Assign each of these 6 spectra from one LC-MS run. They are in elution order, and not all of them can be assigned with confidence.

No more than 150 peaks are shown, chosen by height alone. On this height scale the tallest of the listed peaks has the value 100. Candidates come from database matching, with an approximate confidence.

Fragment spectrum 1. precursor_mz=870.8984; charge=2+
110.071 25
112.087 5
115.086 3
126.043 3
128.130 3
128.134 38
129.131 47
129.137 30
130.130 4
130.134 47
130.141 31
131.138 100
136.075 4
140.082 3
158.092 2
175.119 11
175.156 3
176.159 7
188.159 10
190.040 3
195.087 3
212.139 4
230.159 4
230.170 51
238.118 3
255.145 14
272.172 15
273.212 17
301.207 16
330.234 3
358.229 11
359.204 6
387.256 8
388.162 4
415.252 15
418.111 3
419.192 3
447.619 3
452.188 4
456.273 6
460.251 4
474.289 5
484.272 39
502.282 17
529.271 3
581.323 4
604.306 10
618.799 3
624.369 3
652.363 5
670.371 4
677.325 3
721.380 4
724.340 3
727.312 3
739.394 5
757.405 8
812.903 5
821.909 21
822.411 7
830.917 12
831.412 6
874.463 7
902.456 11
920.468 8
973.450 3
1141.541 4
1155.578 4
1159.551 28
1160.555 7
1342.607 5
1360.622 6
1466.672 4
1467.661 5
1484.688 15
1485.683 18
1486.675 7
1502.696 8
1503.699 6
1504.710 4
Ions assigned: 110.07: immonium H; 112.09: immonium R-NH3; 128.13: reporter; 128.13: reporter; 129.13: reporter; 129.14: reporter; 130.13: reporter; 130.13: reporter; 130.14: reporter; 131.14: reporter; 136.08: immonium Y; 158.09: y1-NH3; 175.12: y1; 195.09: internal HG; 230.17: tag ion; 255.15: y2-NH3; 272.17: y2; 273.21: a1; 301.21: b1; 330.23: a2; 358.23: b2; 359.20: y3; 387.26: a3; 388.16: internal SYH; 415.25: b3; 419.19: internal PASY; 460.25: y4; 474.29: a4; 484.27: b4-H2O; 502.28: b4; 529.27: b9++; 581.32: b5-H2O; 652.36: b6-H2O; 670.37: b6; 739.39: b7-H2O; 757.41: b7; 821.91: precursor-H3PO4++; 822.41: precursor-H3PO4++ isotope; 902.46: b8-H2O; 920.47: b8; 973.45: y9-H3PO4; 1141.54: y11-H3PO4; 1342.61: y14-H3PO4
Top hit: [TMT6plex]-AGGSPASYHGS[Phospho]TSPR
ID confidence: 65%
Other possibilities: [TMT6plex]-AGGSPAS[Phospho]YHGSTSPR (prob. 25%)
Precursor neutral mass: 1739.782 Da

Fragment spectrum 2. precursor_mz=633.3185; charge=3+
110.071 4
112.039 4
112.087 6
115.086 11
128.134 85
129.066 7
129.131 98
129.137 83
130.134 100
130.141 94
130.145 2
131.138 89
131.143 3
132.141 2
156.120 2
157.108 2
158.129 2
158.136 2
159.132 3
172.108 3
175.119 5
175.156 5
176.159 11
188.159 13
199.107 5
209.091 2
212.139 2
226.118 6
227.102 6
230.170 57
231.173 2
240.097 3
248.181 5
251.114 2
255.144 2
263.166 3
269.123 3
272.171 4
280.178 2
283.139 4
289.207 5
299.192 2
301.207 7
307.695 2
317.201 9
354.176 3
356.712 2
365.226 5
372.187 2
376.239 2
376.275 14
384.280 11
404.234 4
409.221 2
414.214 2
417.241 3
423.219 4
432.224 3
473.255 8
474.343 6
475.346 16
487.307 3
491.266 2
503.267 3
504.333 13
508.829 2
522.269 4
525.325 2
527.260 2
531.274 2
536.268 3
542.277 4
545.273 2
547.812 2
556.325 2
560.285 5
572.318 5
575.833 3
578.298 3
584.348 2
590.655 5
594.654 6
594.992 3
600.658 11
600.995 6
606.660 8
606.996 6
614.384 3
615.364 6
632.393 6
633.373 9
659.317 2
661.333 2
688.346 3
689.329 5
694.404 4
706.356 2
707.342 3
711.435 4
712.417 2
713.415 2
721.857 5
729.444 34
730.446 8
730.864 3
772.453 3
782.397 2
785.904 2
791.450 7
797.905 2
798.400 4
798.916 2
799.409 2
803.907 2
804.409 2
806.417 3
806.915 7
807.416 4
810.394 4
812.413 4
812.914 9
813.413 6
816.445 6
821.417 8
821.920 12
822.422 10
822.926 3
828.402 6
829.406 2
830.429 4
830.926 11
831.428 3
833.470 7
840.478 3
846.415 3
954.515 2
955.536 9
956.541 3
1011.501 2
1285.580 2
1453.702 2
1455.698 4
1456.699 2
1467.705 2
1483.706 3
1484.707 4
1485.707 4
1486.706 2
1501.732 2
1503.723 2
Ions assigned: 112.09: immonium R-NH3; 128.13: reporter; 129.13: reporter; 129.14: reporter; 130.13: reporter; 130.14: reporter; 130.15: reporter; 131.14: reporter; 131.14: reporter; 132.14: reporter isotope; 230.17: tag ion; 231.17: tag ion isotope; 289.21: a1; 317.20: b1; 354.18: internal PQQ; 356.71: y4-NH3++; 365.23: y4++; 376.24: a2; 376.28: y1; 404.23: b2; 423.22: b6-H3PO4++; 473.26: b3-H2O; 487.31: y2-NH3; 491.27: b3; 504.33: y2; 536.27: b8-H3PO4++; 547.81: y7-NH3++; 556.33: y7++; 560.29: b4-H3PO4; 600.66: precursor-H3PO4+++; 601.00: precursor-H3PO4+++ isotope; 614.38: y3-H2O; 615.36: y3-NH3; 689.33: b5-H3PO4; 711.44: y4-H2O; 712.42: y4-NH3; 729.44: y4; 730.45: y4 isotope; 840.48: y5-H2O; 955.54: y6; 956.54: y6 isotope
Top hit: [TMT6plex]-SSSS[Phospho]ERPEPQQK[TMT6plex]
ID confidence: 80%
Other possibilities: [TMT6plex]-SSS[Phospho]SERPEPQQK[TMT6plex] (prob. 15%)
Organism: Homo sapiens; Precursor neutral mass: 1896.934 Da

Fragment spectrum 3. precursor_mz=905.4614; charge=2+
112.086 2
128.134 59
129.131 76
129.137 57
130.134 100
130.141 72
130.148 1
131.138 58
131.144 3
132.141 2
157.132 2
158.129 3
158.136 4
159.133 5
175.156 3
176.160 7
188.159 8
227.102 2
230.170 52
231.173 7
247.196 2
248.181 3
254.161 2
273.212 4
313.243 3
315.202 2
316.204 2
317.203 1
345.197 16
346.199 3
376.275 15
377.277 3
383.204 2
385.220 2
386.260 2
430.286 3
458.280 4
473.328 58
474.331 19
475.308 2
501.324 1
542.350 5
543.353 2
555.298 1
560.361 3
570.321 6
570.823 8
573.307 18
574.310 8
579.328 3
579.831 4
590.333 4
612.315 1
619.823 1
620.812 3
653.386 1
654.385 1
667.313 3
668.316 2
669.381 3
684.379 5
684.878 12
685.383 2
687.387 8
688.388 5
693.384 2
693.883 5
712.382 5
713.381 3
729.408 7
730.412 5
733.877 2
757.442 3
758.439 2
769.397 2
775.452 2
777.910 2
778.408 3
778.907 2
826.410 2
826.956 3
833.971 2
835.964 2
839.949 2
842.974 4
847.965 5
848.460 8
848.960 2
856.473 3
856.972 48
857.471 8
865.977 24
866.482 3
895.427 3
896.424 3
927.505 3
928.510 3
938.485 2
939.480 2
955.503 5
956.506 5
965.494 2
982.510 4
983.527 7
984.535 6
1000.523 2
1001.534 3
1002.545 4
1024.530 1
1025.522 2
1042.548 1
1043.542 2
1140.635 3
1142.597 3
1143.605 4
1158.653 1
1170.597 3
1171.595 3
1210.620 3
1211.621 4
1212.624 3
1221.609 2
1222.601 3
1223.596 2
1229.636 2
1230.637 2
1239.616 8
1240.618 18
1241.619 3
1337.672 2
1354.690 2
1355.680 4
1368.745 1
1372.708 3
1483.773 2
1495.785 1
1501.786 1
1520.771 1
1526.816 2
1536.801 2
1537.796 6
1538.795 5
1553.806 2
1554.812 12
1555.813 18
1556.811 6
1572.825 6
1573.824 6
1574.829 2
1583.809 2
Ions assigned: 112.09: immonium R-NH3; 128.13: reporter; 129.13: reporter; 129.14: reporter; 130.13: reporter; 130.14: reporter; 130.15: reporter; 131.14: reporter; 131.14: reporter; 132.14: reporter isotope; 230.17: tag ion; 231.17: tag ion isotope; 317.20: a1; 345.20: b1; 346.20: b1 isotope; 376.28: y1; 377.28: y1 isotope; 383.20: internal RPE; 385.22: internal LDR; 430.29: a2; 458.28: b2; 473.33: y2; 474.33: y2 isotope; 542.35: y3-H3PO4; 543.35: y3-H3PO4 isotope; 555.30: b3-H2O; 570.32: y8-H3PO4++; 570.82: y8-H3PO4++ isotope; 573.31: b3; 574.31: b3 isotope; 684.38: y10-H3PO4++; 712.38: b4-NH3; 713.38: b4-NH3 isotope; 729.41: b4; 730.41: b4 isotope; 757.44: y5-H3PO4; 758.44: y5-H3PO4 isotope; 856.47: precursor-H3PO4++; 927.51: a6; 928.51: a6 isotope; 938.49: b6-NH3; 955.50: b6; 956.51: b6 isotope; 983.53: y7-H3PO4; 984.54: y7-H3PO4 isotope; 1024.53: b7-H2O; 1142.60: a8; 1143.61: a8 isotope; 1170.60: b8; 1171.60: b8 isotope; 1239.62: b9-H3PO4
Top hit: [TMT6plex]-DLDRPESQS[Phospho]PK[TMT6plex]
ID confidence: 90%
Other possibilities: [TMT6plex]-DLDRPES[Phospho]QSPK[TMT6plex] (prob. 10%)
Formula: C68[13C]8H127N18[15N]2O28P; Organism: Homo sapiens; Precursor neutral mass: 1808.908 Da; Order not fixed by the main ion series: P5-E6, S7-Q8

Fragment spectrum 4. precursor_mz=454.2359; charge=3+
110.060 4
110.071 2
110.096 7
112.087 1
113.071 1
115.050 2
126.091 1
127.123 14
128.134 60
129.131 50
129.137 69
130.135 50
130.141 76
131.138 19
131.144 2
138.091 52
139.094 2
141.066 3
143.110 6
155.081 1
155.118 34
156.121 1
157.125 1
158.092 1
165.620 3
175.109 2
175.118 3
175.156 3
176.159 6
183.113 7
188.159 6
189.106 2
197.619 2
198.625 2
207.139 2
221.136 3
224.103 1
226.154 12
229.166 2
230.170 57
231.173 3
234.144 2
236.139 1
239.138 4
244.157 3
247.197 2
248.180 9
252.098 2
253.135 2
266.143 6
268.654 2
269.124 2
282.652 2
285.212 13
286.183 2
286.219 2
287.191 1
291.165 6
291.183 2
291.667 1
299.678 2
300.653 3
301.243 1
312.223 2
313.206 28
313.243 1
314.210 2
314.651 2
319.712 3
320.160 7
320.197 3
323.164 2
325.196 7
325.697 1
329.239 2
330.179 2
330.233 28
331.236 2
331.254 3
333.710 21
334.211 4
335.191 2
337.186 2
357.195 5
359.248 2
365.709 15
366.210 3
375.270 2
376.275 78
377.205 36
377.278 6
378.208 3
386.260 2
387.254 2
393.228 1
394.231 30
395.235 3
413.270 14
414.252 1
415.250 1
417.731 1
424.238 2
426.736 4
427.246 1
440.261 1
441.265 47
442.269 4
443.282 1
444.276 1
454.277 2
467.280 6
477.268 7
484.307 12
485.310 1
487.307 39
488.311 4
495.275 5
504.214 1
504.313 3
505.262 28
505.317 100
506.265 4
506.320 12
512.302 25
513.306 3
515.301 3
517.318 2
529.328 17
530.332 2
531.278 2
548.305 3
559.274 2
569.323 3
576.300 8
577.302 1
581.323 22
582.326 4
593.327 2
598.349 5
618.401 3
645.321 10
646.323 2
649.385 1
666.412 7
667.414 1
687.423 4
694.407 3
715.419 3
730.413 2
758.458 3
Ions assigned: 127.12: reporter; 128.13: reporter; 129.13: reporter; 129.14: reporter; 130.14: reporter; 130.14: reporter; 131.14: reporter; 131.14: reporter; 230.17: tag ion; 231.17: tag ion isotope; 244.16: y2-H2O++; 359.25: y1-NH3; 376.28: y1; 377.21: b1; 377.28: y1 isotope; 378.21: b1 isotope; 441.27: b2-CH4SO; 442.27: b2-CH4SO isotope; 477.27: a2; 487.31: y2-H2O; 488.31: y2-H2O isotope; 505.26: b2; 505.32: y2; 506.27: b2 isotope; 506.32: y2 isotope; 512.30: b3-CH4SO; 513.31: b3-CH4SO isotope; 548.31: a3; 559.27: b3-NH3; 576.30: b3; 577.30: b3 isotope; 618.40: y3; 645.32: b4-H3PO4; 646.32: b4-H3PO4 isotope; 687.42: y4-H3PO4; 758.46: y5-H3PO4
Top hit: [TMT6plex]-M[Oxidation]QAS[Phospho]IEK[TMT6plex]
ID confidence: 99%
Formula: C49[13C]8H100N11[15N]2O20PS; Organism: Homo sapiens; Precursor neutral mass: 1359.686 Da; Order not fixed by the main ion series: none

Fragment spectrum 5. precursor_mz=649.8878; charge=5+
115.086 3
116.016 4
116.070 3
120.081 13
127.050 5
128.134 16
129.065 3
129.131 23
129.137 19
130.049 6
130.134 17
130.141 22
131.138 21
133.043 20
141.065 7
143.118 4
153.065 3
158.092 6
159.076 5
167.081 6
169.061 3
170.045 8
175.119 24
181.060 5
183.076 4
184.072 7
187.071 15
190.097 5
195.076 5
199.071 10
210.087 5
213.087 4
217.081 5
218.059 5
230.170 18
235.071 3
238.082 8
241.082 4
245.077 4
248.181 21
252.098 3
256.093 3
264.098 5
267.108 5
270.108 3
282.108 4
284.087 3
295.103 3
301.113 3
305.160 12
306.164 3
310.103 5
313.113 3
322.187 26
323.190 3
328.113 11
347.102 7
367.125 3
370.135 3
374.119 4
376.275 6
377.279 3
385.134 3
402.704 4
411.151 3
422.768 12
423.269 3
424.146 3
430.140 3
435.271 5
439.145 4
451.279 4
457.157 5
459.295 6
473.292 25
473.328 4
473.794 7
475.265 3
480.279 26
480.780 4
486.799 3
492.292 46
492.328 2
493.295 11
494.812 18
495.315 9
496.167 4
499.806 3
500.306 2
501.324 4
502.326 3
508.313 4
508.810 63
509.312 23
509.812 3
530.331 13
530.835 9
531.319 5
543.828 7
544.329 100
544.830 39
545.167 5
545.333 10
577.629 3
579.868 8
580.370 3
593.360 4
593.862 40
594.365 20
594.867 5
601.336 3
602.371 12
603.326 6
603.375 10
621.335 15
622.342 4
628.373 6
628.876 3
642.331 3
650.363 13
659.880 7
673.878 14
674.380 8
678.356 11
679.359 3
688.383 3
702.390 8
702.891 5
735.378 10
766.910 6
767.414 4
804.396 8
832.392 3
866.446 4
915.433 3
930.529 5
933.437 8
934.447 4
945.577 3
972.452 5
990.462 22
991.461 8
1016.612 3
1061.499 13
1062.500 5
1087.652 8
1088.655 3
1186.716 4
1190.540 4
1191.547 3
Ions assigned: 120.08: immonium F; 128.13: reporter; 129.07: internal AG; 129.13: reporter; 129.14: reporter; 130.13: reporter; 130.14: reporter; 131.14: reporter; 133.04: immonium C(cam); 158.09: y1-NH3; 159.08: internal GE-CO; 169.06: internal GE-H2O; 175.12: y1; 187.07: internal GE; 217.08: internal DE-CO; 218.06: internal C[Carbamidomethyl]G; 230.17: tag ion; 245.08: internal DE; 301.11: internal GGEG; 305.16: y2-NH3; 306.16: y2-NH3 isotope; 322.19: y2; 323.19: y2 isotope; 347.10: internal C[Carbamidomethyl]GE; 374.12: internal DEE; 402.70: y8-H3PO4++; 422.77: b3++; 423.27: b3++ isotope; 435.27: y3; 473.29: b4++; 473.79: b4++ isotope; 475.27: y4-NH3; 492.29: y4; 493.30: y4 isotope; 499.81: b5-H2O++; 500.31: b5-H2O++ isotope; 508.81: b5++; 509.31: b5++ isotope; 509.81: b5++ 2nd isotope; 544.33: b6++; 544.83: b6++ isotope; 545.33: b6++ 2nd isotope; 593.86: b7++; 594.37: b7++ isotope; 594.87: b7++ 2nd isotope; 603.33: y5-H2O; 621.34: y5; 622.34: y5 isotope; 673.88: b8++; 674.38: b8++ isotope; 678.36: y6; 679.36: y6 isotope; 702.39: b9++; 702.89: b9++ isotope; 735.38: y7; 766.91: b10++; 767.41: b10++ isotope; 804.40: y8-H3PO4; 933.44: y9-H3PO4; 934.45: y9-H3PO4 isotope; 945.58: b4; 990.46: y10-H3PO4; 991.46: y10-H3PO4 isotope; 1016.61: b5; 1061.50: y11-H3PO4; 1062.50: y11-H3PO4 isotope; 1087.65: b6; 1088.66: b6 isotope; 1186.72: b7; 1190.54: y12-H3PO4; 1191.55: y12-H3PO4 isotope
Top hit: [TMT6plex]-K[TMT6plex]QETAAVC[Carbamidomethyl]GET[Phospho]DEEAGES[Phospho]GGEGIFR
ID confidence: 99%
Formula: C122[13C]8H209N33[15N]2O55P2S; Organism: Homo sapiens; Precursor neutral mass: 3244.403 Da; Order not fixed by the main ion series: K1-E3, T11-S18

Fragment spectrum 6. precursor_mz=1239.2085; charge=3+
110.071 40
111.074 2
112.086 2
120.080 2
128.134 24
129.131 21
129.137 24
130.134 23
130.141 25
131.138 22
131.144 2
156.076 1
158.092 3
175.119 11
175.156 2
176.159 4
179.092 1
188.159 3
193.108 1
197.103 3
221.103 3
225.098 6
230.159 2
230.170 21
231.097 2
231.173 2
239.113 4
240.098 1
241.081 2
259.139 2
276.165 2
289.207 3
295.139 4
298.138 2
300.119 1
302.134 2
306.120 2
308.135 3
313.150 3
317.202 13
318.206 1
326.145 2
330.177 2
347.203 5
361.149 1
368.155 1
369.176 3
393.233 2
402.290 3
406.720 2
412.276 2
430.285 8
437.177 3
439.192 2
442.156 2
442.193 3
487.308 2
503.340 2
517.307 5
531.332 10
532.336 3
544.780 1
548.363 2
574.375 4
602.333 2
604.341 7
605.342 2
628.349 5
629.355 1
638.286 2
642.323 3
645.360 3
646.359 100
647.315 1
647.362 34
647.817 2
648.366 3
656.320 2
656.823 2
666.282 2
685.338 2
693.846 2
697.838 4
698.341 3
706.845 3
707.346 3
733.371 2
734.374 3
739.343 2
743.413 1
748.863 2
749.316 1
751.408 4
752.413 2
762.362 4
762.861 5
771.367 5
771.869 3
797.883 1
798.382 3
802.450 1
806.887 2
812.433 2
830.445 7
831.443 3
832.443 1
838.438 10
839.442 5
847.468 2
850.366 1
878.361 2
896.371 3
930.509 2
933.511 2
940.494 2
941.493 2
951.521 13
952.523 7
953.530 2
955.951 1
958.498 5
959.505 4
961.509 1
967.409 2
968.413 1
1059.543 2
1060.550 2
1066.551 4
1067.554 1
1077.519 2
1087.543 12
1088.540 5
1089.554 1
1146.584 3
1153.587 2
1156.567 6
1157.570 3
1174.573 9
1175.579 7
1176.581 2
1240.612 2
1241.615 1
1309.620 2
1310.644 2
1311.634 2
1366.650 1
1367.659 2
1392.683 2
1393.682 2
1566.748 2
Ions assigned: 110.07: immonium H; 111.07: immonium H isotope; 112.09: immonium R-NH3; 120.08: immonium F; 128.13: reporter; 129.13: reporter; 129.14: reporter; 130.13: reporter; 130.14: reporter; 131.14: reporter; 131.14: reporter; 158.09: y1-NH3; 175.12: y1; 197.10: internal SH-CO; 221.10: internal HT-H2O; 225.10: internal SH; 230.17: tag ion; 231.10: internal TE; 231.17: tag ion isotope; 239.11: internal HT; 259.14: y2-NH3; 276.17: y2; 289.21: a1; 295.14: internal PSQ-H2O; 300.12: internal DPS; 302.13: internal TEA; 308.14: internal SHT-H2O; 313.15: internal PSQ; 317.20: b1; 318.21: b1 isotope; 326.15: internal SHT; 330.18: y3-NH3; 347.20: y3; 368.16: internal HTE; 402.29: a2; 412.28: b2-H2O; 430.29: b2; 439.19: internal HTEA; 442.19: internal PSQE; 503.34: a3; 517.31: y5; 531.33: b3; 532.34: b3 isotope; 604.34: y6; 605.34: y6 isotope; 628.35: b4-H2O; 629.36: b4-H2O isotope; 646.36: b4; 647.32: b10-H2O++; 647.36: b4 isotope; 648.37: b4 2nd isotope; 656.32: b10++; 656.82: b10++ isotope; 666.28: internal PSQESH; 697.84: b11-H2O++; 698.34: b11-H2O++ isotope; 706.85: b11++; 707.35: b11++ isotope; 734.37: y7-NH3; 743.41: b5; 751.41: y7; 752.41: y7 isotope; 762.36: b12-H2O++; 762.86: b12-H2O++ isotope; 771.37: b12++; 771.87: b12++ isotope; 797.88: b13-H2O++; 802.45: a6; 806.89: b13++; 812.43: b6-H2O; 830.45: b6; 831.44: b6 isotope; 832.44: b6 2nd isotope; 838.44: y8; 839.44: y8 isotope; 930.51: a7; 933.51: y9-H2O; 940.49: b7-H2O; 941.49: b7-H2O isotope; 951.52: y9; 952.52: y9 isotope; 953.53: y9 2nd isotope; 958.50: b7; 959.51: b7 isotope; 1059.54: a8; 1060.55: a8 isotope; 1066.55: y10; 1067.55: y10 isotope; 1087.54: b8; 1088.54: b8 isotope; 1146.58: a9; 1153.59: y11; 1156.57: b9-H2O; 1157.57: b9-H2O isotope; 1174.57: b9; 1175.58: b9 isotope; 1176.58: b9 2nd isotope
Top hit: [TMT6plex]-SLTDPSQESHTEAIS[Phospho]DAETS[Phospho]SSDISFSGIATR
ID confidence: 20%
Other possibilities: [TMT6plex]-SLTDPSQESHTEAISDAET[Phospho]S[Phospho]SSDISFSGIATR (prob. 20%); [TMT6plex]-SLTDPSQESHTEAIS[Phospho]DAETSS[Phospho]SDISFSGIATR (prob. 15%); [TMT6plex]-SLTDPSQESHTEAISDAET[Phospho]SS[Phospho]SDISFSGIATR (prob. 15%); something else (prob. 30%)
Precursor neutral mass: 3714.604 Da

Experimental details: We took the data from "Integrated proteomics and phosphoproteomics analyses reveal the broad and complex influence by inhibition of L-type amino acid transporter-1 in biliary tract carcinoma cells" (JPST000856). The analysed material came from Homo sapiens. Sample details: strain: KKU-100; material: biliary tract cancer cells; extract: IMAC phosphopeptide enrichment. For digestion, trypsin was used. Measurements were performed with Q Exactive as the instrument.